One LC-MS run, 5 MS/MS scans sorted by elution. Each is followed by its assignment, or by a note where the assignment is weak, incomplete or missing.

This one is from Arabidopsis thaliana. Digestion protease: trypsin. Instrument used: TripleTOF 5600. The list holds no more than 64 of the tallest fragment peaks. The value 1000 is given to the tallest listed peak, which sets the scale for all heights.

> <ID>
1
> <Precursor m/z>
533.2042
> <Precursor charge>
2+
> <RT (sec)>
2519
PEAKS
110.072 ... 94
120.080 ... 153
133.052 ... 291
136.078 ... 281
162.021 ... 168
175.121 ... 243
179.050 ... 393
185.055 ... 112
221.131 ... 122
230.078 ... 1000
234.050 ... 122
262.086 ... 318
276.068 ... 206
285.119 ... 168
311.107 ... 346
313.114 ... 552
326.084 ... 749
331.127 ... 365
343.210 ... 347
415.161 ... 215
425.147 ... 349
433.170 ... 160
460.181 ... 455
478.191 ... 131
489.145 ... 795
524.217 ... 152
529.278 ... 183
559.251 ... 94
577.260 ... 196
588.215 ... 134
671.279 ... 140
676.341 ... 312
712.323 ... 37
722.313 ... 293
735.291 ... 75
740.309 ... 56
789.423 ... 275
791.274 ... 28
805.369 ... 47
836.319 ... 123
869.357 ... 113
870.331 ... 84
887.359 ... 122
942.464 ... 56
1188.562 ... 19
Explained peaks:
120.08: Imm-F
136.08: Imm-Y
179.05: y1+
230.08: b2+
262.09: y2-CH4SO+
311.11: int(YM[+15.9949])
313.11: b3-H2O+
326.08: y2+
331.13: b3+
425.15: y3-CH4SO+
460.18: b4-H2O+
478.19: b4+
489.15: y3+
524.22: y4-CH4SO+
559.25: b5-H2O+
577.26: b5+
588.22: y4+
722.31: b6-H2O+
735.29: y5+
836.32: y6+
869.36: b7-H2O+
870.33: b7-NH3+
887.36: b7+
Rank 1: DNTFVYM[+15.9949]C[+57.0215], 99%

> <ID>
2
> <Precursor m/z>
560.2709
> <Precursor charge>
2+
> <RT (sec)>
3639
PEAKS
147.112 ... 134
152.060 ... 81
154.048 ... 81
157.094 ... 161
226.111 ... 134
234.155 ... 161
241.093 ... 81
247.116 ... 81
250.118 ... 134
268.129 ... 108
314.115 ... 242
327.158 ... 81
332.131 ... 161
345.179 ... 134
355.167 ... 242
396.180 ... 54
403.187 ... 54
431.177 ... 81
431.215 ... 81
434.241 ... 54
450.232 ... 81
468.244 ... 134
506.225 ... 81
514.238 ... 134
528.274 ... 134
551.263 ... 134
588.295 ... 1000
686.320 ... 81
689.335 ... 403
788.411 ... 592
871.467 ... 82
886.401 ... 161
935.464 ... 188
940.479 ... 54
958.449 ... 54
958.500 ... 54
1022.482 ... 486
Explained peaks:
147.11: y1+
268.13: b3-CH4SO+
314.12: b3-H2O+
332.13: b3+
345.18: y7++
468.24: b5-CH4SO+
514.24: b5-H2O+
528.27: precursor-CH4SO++
551.26: precursor-H2O++
588.30: y6+
686.32: b7+
689.34: y7+
788.41: y8+
886.40: b9+
935.46: y9+
1022.48: y10+
Rank 1: PSM[+15.9949]VTPGAESK, 99%

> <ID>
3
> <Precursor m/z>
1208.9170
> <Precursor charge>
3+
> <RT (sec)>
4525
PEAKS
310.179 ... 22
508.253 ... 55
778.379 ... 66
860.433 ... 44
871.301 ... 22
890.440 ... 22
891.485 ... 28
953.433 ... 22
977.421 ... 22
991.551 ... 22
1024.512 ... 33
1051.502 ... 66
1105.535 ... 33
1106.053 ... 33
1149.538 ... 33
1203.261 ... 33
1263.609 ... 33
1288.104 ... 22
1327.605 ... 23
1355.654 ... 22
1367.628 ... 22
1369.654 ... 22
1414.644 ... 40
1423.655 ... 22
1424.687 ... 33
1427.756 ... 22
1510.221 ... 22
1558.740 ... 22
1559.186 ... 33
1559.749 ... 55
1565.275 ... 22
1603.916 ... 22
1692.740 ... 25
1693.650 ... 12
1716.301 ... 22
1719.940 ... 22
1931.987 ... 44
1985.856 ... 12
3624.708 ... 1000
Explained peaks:
508.25: y4+
778.38: y7+
891.49: y8+
953.43: y17++
1051.50: y9+
1105.54: b20++
1263.61: y11-CH4SO+
1327.61: y11+
1414.64: y12+
1423.66: b25++
1558.74: b28++
1692.74: y14+
1716.30: b31-H2O++
1931.99: b18+
Rank 1: DHDKPIQEVIVDLTDGGVDYSFEC[+57.0215]IGNVSVM[+15.9949]R selected as M+1, 85%

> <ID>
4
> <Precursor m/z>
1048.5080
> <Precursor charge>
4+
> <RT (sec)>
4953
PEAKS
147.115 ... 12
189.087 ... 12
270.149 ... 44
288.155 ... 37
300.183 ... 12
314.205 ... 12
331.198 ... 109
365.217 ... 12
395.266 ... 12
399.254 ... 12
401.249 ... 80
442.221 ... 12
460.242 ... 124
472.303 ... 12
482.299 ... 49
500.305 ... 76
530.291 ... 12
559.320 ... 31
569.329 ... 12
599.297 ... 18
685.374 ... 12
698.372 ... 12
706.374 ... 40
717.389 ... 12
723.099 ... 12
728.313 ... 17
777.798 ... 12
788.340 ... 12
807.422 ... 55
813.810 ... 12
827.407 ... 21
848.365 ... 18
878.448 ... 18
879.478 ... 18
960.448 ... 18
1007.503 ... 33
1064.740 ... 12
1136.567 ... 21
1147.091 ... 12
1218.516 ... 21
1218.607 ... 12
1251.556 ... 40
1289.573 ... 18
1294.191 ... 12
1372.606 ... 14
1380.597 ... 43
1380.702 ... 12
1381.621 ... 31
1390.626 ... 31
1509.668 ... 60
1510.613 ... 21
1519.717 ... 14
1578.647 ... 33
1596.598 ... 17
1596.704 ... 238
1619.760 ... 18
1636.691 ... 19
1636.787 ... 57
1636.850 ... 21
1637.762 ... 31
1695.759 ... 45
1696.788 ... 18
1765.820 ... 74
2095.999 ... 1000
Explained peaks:
147.12: y1+
189.09: int(TS)
288.16: int(TSV)
331.20: y3+
442.22: y4-H2O+
460.24: y4+
706.37: y6+
807.42: y7+
878.45: y8+
1007.50: y9+
1136.57: y10+
1251.56: y11+
1380.60: y12+
1509.67: y13+
1519.72: b28-NH3++
1596.70: y14+
1695.76: y15+
2096.00: y19+
Rank 1: KLDVLS[+79.9663]NDVFVN[+0.9840]ALVSSGRTSVLVSEEDEEATFVEPSK, 25%; else KLDVLS[+79.9663]N[+0.9840]DVFVNALVSSGRTSVLVSEEDEEATFVEPSK, 20%; else KLDVLSNDVFVNALVSSGRTS[+79.9663]VLVSEEDEEATFVEPSK selected as M+1, 15%; else KLDVLSNDVFVNALVS[+79.9663]SGRTSVLVSEEDEEATFVEPSK selected as M+1, 15%

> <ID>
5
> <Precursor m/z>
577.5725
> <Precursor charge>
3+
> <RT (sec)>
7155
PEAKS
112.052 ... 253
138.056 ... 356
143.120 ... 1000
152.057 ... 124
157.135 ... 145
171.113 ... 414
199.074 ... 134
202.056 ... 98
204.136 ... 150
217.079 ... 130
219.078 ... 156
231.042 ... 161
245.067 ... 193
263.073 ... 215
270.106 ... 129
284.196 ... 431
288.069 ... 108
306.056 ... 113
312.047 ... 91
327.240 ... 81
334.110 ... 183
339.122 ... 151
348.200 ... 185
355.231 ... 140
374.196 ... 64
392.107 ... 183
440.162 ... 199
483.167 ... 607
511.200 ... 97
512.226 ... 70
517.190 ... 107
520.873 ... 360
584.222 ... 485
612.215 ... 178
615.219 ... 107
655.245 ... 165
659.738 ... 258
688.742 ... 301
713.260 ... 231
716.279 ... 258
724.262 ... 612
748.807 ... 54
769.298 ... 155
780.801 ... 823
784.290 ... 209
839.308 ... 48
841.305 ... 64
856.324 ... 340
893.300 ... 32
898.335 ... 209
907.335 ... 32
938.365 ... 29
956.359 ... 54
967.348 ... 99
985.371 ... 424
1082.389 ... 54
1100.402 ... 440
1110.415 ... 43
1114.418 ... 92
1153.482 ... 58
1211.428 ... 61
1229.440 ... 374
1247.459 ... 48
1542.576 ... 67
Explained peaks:
143.12: a2+
171.11: b2+
204.14: y2+
219.08: int(AM[+15.9949])
284.20: b3+
327.24: a4+
355.23: b4+
520.87: y12+++
612.22: y3+
615.22: y9++
688.74: y10++
713.26: y4+
724.26: y11++
748.81: y12-CH4SO++
780.80: y12++
784.29: y5+
898.34: y6+
967.35: y7-H2O+
985.37: y7+
1114.42: y8+
1211.43: y9-H2O+
1229.44: y9+
1542.58: y12-H2O+
Rank 1: GILAM[+15.9949]DESNATC[+305.0682]GK, 90%